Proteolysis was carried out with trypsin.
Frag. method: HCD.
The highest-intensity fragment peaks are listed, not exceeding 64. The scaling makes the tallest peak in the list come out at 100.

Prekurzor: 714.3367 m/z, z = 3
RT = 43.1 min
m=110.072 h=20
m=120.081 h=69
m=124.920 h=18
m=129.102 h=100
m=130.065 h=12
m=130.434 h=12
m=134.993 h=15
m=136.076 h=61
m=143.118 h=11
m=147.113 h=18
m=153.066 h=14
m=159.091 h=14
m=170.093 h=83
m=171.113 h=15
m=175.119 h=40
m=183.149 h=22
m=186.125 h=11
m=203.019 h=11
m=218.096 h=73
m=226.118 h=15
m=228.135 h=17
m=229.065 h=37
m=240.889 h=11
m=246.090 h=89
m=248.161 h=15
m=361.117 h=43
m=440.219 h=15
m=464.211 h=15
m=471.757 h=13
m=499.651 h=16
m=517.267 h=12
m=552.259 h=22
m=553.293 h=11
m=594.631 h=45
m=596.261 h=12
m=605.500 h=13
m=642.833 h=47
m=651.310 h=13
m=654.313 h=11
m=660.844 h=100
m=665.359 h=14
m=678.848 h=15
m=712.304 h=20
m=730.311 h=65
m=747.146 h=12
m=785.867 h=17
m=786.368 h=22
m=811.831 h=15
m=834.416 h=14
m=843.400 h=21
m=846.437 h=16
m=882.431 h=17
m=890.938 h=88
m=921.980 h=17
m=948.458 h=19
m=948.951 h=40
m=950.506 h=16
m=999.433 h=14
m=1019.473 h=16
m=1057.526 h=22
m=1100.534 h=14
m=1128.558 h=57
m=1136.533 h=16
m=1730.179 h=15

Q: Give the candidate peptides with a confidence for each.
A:
1. NMDPLNDNVATLLHQ[+0.9840]SSDR 0.99

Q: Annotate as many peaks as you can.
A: 175.119: y1 | 464.211: y4 | 730.311: y6 | 843.400: y7 | 1057.526: y9 | 1128.558: y10 | 785.867: y14^2 | 890.938: y16^2 | 948.458: y17^2 | 246.090: b2 | 361.117: b3 | 712.304: y6-H2O | 882.431: y16-NH3^2 | 229.065: b2-NH3 | 218.096: a2 | 110.072: imm. H | 786.368: y14^2 M+1 | 948.951: y17^2 M+1

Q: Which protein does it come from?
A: Myosin-10 (MYH10, P35580), residues 595 to 613.

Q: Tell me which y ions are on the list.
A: y1, y4, y6, y7, y9, y10, y14, y16 and y17.